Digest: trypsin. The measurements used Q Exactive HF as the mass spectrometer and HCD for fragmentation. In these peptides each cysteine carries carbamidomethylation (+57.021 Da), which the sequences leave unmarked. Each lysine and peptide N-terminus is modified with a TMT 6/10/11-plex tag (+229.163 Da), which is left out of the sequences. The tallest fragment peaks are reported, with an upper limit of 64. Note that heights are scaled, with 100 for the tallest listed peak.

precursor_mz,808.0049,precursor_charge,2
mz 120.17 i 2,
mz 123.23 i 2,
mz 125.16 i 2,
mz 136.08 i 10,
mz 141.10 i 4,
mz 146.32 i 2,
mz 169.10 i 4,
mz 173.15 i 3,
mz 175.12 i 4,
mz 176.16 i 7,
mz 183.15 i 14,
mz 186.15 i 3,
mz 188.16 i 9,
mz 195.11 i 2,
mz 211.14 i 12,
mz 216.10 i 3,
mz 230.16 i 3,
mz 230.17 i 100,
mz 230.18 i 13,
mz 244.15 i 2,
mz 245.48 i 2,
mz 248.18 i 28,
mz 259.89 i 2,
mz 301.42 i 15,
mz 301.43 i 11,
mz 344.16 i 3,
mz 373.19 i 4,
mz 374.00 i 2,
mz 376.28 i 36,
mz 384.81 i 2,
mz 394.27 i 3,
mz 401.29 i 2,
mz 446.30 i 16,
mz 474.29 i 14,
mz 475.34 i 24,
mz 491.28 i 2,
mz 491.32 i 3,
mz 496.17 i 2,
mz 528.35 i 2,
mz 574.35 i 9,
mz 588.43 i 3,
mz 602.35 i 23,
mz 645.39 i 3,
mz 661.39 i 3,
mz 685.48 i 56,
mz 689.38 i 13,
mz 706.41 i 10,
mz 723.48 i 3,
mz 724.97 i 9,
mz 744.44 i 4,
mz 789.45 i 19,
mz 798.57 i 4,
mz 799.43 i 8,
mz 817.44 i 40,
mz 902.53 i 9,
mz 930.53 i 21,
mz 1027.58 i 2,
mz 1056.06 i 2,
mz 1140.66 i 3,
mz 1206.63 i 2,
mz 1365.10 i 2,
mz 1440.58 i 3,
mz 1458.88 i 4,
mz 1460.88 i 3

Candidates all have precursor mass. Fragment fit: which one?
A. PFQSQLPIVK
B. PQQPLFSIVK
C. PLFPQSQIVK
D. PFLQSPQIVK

Answer: A
For the b and y ions, the match counts are 12 for A, 5 for B, 5 for C and 6 for D.

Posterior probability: 0.99
Explained peaks: 376.28 y1 +K, 475.34 y2 +V, 588.43 y3 +I, 685.48 y4 +P, 798.57 y5 +L, 474.29 b2 +PF, 602.35 b3 +Q, 689.38 b4 +S, 817.44 b5 +Q, 930.53 b6 +L, 1027.58 b7 +P, 1140.66 b8 +I, 799.43 b5-H2O, 446.30 a2, 574.35 a3, 661.39 a4, 789.45 a5, 902.53 a6, 183.15 LP-CO internal, 211.14 LP internal, 216.10 QS internal, 344.16 QSQ internal, 230.17 tag ion